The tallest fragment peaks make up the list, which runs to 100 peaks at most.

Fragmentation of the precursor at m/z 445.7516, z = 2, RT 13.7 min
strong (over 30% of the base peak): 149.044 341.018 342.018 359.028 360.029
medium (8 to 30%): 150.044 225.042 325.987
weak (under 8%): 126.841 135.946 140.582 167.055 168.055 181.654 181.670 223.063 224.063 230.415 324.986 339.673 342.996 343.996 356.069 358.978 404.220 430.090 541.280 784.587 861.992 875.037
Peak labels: y4 (404.220), y5 (541.280), y6^2 (339.673)
Proposed peptide: IVHHGTAR [probable, 90%]
Modifications: none
Monoisotopic mass: 889.4882 Da
Explained intensity: 1%
Backbone bonds with an ion: 3 of 7
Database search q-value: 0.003
Organism: Mycobacterium tuberculosis
Neutral mass: 889.489 Da
Order not fixed by the main ion series: I1-V2, G5-R8

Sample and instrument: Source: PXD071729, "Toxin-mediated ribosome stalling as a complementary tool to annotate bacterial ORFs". The material is from Mycobacterium tuberculosis H37Rv. The protease used was trypsin. Note that the instrument was Orbitrap Eclipse.